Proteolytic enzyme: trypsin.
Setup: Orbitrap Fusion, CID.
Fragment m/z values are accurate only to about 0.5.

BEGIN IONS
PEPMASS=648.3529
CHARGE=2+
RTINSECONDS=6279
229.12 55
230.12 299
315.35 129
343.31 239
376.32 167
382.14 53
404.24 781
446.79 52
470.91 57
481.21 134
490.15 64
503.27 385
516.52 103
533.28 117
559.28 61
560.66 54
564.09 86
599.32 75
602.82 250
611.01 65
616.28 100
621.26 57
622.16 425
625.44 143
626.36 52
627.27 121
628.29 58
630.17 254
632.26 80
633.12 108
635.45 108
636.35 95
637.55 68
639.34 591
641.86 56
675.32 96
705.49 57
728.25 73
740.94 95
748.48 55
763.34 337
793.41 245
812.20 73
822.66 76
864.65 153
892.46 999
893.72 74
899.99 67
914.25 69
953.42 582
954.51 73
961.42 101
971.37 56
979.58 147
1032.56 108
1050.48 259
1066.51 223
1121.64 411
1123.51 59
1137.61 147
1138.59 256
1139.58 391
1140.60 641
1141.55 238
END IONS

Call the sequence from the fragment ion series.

Neutral precursor mass: 1294.691 Da, from m/z 648.3529 at charge 2+.

Here is the y series, read from the C-terminus and starting from water plus a proton (19.018):
y 404.24: +385.22 = residues left unassigned
y 533.28: +129.04 = E
y 793.41: +260.13 = a gap that could be E + M, or F + L/I, or L/I + M(+15.99), or P + Y
y 953.42: +160.01 = C(+57.02)
MH+ exceeds the last y ion by 342.28, corresponding to L/I with the terminal +229.16

The b series goes from the N-terminus, and its starting value is a proton (1.007):
b1 343.31: +342.30 = L/I with the terminal +229.16
b2 503.27: +159.96 = C(+57.02)
b4 763.34: +260.07 = a gap that could be E + M, or F + L/I, or L/I + M(+15.99), or P + Y
b5 892.46: +129.12 = E
b6 979.58: +87.12 = S
b7 1050.48: +70.90 = A
b8 1121.64: +71.16 = A
From the last b ion to the whole peptide (MH+ - H2O): 156.05 = R

These singly charged ions give only part of the sequence: (+229.16)-LC(+57.02)[gap 260.07]ESAAR. Read L as L or I.

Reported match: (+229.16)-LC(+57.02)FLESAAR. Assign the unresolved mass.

260.07 = FL (calculated 260.152)
Calculated mass 1294.691 Da; observed 1294.691 Da.

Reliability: firm, 99%
Ion assignments: 404.24 -> y4 | 533.28 -> y5 +E | 793.41 -> y7 +FL | 953.42 -> y8 +C(+57.02) | 343.31 -> b1 +(+229.16)-L | 503.27 -> b2 +C(+57.02) | 763.34 -> b4 +FL | 892.46 -> b5 +E | 979.58 -> b6 +S | 1050.48 -> b7 +A | 1121.64 -> b8 +A | 229.12 -> y2-NH3 | 632.26 -> b3-H2O | 961.42 -> b6-H2O | 1032.56 -> b7-H2O | 639.34 -> precursor-H2O²⁺ | 954.51 -> y8 isotope